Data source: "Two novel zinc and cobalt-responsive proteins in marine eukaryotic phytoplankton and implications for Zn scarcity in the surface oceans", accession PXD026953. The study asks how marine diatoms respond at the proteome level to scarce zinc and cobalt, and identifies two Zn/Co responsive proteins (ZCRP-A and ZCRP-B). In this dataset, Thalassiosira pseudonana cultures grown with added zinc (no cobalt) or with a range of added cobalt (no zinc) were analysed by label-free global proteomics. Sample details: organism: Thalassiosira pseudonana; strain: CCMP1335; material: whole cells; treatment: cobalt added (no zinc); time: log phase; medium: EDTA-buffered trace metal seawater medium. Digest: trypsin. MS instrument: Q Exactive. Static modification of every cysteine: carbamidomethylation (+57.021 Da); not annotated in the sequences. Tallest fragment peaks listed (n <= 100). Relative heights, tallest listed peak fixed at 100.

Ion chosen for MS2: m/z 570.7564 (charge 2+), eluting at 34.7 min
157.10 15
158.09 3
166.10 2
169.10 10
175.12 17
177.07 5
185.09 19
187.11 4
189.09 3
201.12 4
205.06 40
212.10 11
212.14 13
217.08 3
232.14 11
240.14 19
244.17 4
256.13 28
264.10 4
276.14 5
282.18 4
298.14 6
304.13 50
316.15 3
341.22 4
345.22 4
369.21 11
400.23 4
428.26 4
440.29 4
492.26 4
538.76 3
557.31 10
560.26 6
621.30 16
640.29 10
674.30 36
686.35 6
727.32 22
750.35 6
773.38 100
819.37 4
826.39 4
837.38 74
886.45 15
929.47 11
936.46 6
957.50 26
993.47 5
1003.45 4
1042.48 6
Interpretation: M[+15.9949]GVSEEM[+15.9949]LGR
Conf.: confident
Also possible: none
Mods: oxidation on M1 and oxidation on M7 | Calculated mass: 1139.4951 Da | Precursor mass error: +2.8 ppm | Backbone bonds with an ion: 9 of 9 | Precursor neutral mass: 1139.498 Da | Order taken from the database: none
What each peak is: {"773.38": "y(7)-CH4SO", "837.38": "y(7)", "304.13": "b(3)", "205.06": "b(2)", "240.14": "b(3)-CH4SO", "175.12": "y(1)", "621.30": "y(5)", "929.47": "y(9)-CH4SO", "232.14": "y(2)", "557.31": "y(5)-CH4SO", "686.35": "y(6)-CH4SO", "750.35": "y(6)", "936.46": "y(8)", "177.07": "a(2)", "993.47": "y(9)", "276.14": "a(3)", "492.26": "y(4)", "819.37": "y(7)-H2O", "428.26": "y(4)-CH4SO", "345.22": "y(3)", "538.76": "precursor-CH4SO^2+", "158.09": "y(1)-NH3"}
Probable co-eluting peptide: VSEVSCAAYR (2+), giving b(2) 187.11, b(3) 316.15, y(5) 640.29, y(6) 727.32, y(7) 826.39